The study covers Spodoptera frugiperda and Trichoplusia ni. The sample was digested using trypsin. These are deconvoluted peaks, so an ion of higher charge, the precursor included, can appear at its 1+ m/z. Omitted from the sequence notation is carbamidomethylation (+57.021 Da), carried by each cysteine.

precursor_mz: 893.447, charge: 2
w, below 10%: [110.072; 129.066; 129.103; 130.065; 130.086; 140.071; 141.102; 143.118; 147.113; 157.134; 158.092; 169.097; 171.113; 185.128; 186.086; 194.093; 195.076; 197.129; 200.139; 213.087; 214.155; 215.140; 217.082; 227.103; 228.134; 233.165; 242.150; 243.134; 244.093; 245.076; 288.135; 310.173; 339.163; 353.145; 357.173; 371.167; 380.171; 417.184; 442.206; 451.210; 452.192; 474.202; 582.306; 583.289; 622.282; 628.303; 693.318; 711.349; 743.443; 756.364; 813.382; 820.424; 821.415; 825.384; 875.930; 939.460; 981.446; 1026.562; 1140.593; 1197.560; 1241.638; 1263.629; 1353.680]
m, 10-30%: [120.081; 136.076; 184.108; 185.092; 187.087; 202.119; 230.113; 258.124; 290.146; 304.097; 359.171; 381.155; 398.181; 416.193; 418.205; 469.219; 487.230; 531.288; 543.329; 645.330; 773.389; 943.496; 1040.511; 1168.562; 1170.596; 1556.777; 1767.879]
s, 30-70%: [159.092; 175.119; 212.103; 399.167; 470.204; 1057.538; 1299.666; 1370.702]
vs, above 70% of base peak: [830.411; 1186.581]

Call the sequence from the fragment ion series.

The precursor has m/z 893.447 and charge 2+, which gives a neutral mass of 1784.879 Da.

In the y series, reading runs from the C-terminus and begins at water plus a proton (19.018):
y1 175.119: +156.101 = R
y2 290.146: +115.027 = D
y3 418.205: +128.059 = Q
y4 531.288: +113.083 = L/I
y5 645.330: +114.042 = N
y6 773.389: +128.059 = Q
y7 830.411: +57.022 = G
y8 943.496: +113.085 = L/I
y9 1057.538: +114.042 = N
y10 1186.581: +129.043 = E
y11 1299.666: +113.085 = L/I
y12 1370.702: +71.036 = A
y13 1556.777: +186.075 = W
Subtract the last y ion from the whole peptide (MH+): 229.11 = a gap (could be Q + T, in either order)

In the b series, reading runs from the N-terminus and begins at a proton (1.007):
b2 230.113: +229.106 = a gap (could be Q + T, in either order)
b3 416.193: +186.080 = W
b4 487.230: +71.037 = A

These steps get as far as [229.106]WALENLGQNLQDR, leaving the gaps open. L is written for L/I.

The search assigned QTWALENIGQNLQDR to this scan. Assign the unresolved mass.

- QT: calculated 229.106, observed 229.106
Whole peptide: calculated 1784.881 Da, measured 1784.879.

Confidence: 99%
Explained peaks: [(143.118, "int(IG-CO)"), (157.134, "int(AL-CO)"), (158.092, "y1-NH3"), (159.092, "immonium W"), (171.113, "int(IG)"), (175.119, "y1"), (185.128, "int(AL)"), (186.086, "int(GQ)"), (200.139, "int(NI-CO)"), (202.119, "a2"), (212.103, "b2-H2O"), (213.087, "b2-NH3"), (214.155, "int(LQ-CO)"), (215.140, "int(LE-CO)"), (228.134, "int(NI)"), (230.113, "b2"), (242.150, "int(LQ)"), (243.134, "int(LE)"), (244.093, "int(EN)"), (258.124, "int(WA)"), (288.135, "int(TW)"), (290.146, "y2"), (359.171, "int(TWA)"), (398.181, "b3-H2O"), (399.167, "b3-NH3"), (416.193, "b3"), (418.205, "y3"), (469.219, "b4-H2O"), (470.204, "b4-NH3"), (487.230, "b4"), (531.288, "y4"), (582.306, "b5-H2O"), (583.289, "b5-NH3"), (628.303, "y5-NH3"), (645.330, "y5"), (711.349, "b6-H2O"), (756.364, "y6-NH3"), (773.389, "y6"), (813.382, "y7-NH3"), (825.384, "b7-H2O"), (830.411, "y7"), (939.460, "b8-NH3"), (943.496, "y8"), (1040.511, "y9-NH3"), (1057.538, "y9"), (1168.562, "y10-H2O"), (1186.581, "y10"), (1299.666, "y11"), (1353.680, "y12-NH3"), (1370.702, "y12"), (1556.777, "y13")]